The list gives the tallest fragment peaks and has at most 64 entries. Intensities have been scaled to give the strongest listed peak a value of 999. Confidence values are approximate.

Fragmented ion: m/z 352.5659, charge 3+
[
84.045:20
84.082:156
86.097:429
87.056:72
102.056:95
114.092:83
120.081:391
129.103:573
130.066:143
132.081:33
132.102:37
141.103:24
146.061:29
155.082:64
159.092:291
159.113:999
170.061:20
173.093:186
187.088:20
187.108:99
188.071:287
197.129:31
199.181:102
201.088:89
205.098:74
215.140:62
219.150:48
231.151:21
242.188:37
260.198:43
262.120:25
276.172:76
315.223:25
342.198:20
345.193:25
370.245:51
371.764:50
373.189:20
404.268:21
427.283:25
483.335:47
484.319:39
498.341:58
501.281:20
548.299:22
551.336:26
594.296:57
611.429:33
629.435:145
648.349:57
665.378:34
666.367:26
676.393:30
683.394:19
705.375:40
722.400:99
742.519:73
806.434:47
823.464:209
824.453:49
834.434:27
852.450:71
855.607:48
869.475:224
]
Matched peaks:
immonium L/I: 86.097
a2: 173.093
immonium K-NH3: 84.082
y5: 629.435
immonium E: 102.056
b2: 201.088
y1-H2O: 114.092
y6: 742.519
y6++: 371.764
y7: 855.607
y2: 260.198
y4-NH3: 484.319
y1: 132.102
y2-H2O: 242.188
y5++: 315.223
immonium E-H2O: 84.045
Suggested sequence: AEIIKQLKI 0.99
Mods: none
Formula: C49H90N12O13
Theoretical neutral mass: 1054.6750 Da
Error: +0.8 ppm
Matched intensity: 24%
From protein: E3 ubiquitin-protein ligase BRE1A (RNF20, Q5VTR2)
Position in protein: 623-631
Observed mass: 1054.676 Da

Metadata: The sample under study is from Homo sapiens. Sample details: extract: MHC class I immunoprecipitated peptides. The experiment did not involve protease digestion of the sample. Acquisition instrument: orbitrap.